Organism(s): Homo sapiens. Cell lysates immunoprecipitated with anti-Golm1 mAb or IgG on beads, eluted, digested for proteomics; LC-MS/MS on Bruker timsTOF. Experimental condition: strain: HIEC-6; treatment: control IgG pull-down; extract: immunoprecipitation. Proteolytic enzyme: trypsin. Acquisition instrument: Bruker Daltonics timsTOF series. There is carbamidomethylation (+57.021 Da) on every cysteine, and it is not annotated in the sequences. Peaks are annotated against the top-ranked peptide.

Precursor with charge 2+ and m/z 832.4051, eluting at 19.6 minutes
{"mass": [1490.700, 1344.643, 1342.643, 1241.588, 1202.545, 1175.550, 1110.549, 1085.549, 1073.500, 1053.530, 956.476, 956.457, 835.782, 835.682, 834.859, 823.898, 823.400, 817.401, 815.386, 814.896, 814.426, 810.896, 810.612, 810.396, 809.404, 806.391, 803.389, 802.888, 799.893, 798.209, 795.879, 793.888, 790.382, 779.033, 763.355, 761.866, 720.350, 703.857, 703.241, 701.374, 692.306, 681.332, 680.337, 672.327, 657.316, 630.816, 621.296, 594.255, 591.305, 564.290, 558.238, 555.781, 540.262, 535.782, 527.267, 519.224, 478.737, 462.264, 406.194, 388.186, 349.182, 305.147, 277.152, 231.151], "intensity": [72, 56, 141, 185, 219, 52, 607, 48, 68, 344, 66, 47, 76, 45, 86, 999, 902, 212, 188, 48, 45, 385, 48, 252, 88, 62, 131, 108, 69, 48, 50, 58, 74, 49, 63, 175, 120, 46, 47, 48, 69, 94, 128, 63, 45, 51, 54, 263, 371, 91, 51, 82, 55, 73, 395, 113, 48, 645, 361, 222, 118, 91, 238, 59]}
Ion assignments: {"349.18": "y3", "462.26": "y4", "591.31": "y5", "720.35": "y6", "535.78": "y9^2+", "564.29": "y10^2+", "680.34": "y12^2+", "761.87": "y13^2+", "305.15": "b2", "406.19": "b3", "594.26": "b5", "1073.50": "b9", "1202.55": "b10", "956.48": "y8-NH3", "478.74": "y8-NH3^2+", "1053.53": "y9-NH3", "527.27": "y9-NH3^2+", "1110.55": "y10-NH3", "555.78": "y10-NH3^2+", "1241.59": "y11-NH3", "621.30": "y11-NH3^2+", "1342.64": "y12-NH3", "388.19": "b3-H2O", "519.22": "b4-H2O", "277.15": "a2", "823.40": "p-H2O^2+", "823.90": "p-NH3^2+"}
Putative IDs:
1. (ac)-VYTMGPPREELSSR (90%)
Calculated mass: 1662.8036 Da; Backbone bonds with an ion: 9 of 13; Observed mass: 1662.796 Da; Residues the ladder does not order: P6-R8, S12-R14